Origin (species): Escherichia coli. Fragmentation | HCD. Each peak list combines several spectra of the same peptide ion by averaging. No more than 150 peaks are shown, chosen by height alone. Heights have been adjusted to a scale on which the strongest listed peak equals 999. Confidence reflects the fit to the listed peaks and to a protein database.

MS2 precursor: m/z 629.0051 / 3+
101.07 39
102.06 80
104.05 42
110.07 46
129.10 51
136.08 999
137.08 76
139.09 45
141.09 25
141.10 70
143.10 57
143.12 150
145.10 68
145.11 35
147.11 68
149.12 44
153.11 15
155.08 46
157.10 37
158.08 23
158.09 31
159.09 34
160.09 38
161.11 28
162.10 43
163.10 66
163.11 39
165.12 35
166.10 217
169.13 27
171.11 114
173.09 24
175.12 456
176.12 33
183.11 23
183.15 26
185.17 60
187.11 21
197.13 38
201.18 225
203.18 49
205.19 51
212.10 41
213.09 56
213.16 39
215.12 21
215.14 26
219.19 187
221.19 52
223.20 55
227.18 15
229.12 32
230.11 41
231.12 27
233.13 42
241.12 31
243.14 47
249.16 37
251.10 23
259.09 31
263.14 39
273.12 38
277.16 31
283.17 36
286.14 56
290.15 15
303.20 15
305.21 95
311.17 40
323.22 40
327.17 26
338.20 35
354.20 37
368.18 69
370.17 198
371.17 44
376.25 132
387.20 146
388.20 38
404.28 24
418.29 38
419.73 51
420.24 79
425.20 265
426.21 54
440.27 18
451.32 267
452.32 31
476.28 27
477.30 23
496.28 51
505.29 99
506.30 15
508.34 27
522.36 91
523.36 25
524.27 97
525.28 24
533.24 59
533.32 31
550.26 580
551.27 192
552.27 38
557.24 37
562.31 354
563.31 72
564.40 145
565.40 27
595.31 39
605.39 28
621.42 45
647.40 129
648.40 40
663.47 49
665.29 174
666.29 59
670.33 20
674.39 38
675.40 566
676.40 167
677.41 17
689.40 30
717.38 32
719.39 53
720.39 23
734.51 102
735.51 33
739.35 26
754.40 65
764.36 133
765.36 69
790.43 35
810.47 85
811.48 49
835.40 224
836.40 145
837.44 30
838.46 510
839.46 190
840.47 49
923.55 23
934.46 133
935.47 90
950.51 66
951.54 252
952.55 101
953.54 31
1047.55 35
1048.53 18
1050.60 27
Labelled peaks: immonium Y at 136.08; y4 at 550.26; b4 at 675.40; b5 at 838.46; y1 at 175.12; b3 at 562.31; b6 at 951.54; y7 at 835.40; y3-NH3 at 370.17; y4 M+1 at 551.27; b5 M+1 at 839.46; y5 at 665.29; b4 M+1 at 676.40; internal-GL-CO at 143.12; y3 at 387.20; y7 M+1 at 836.40; y6 at 764.36; y8 at 934.46; b1 at 376.25; a4 at 647.40; internal-GL at 171.11; b6 M+1 at 952.55; b2 at 505.29; y9++ at 524.27; intact tag at 305.21; y8 M+1 at 935.47; a5 at 810.47; immonium E at 102.06; immonium Y M+1 at 137.08; b3 M+1 at 563.31; y6 M+1 at 765.36; internal-LV-CO at 185.17; y4-NH3 at 533.24; y5 M+1 at 666.29; internal-PD at 213.09; internal-AVD at 286.14; a5 M+1 at 811.48; b5 M+2 at 840.47; y3-NH3 M+1 at 371.17; a4 M+1 at 648.40; internal-LV at 213.16; y3 M+1 at 388.20; y2-NH3 at 273.12; y4 M+2 at 552.27; internal-LY-CO at 249.16; y9 at 1047.55; y1 M+1 at 176.12; internal-LY at 277.16; y1-NH3 at 158.09; b6 M+2 at 953.54; b7 at 1050.60; a6 at 923.55; a2 at 477.30; b4 M+2 at 677.41; y2 at 290.15; b2 M+1 at 506.30
Proposed peptides:
1. [iTRAQ8plex]-AEGLYLVAVDYPDR: confident, 99%
Elemental formula: C79[13C]7H133N20[15N]O26
Monoisotopic mass: 1883.9936 Da
Share of listed intensity explained: 62%
Protein: tRNA pseudouridine synthase A (truA, P07649)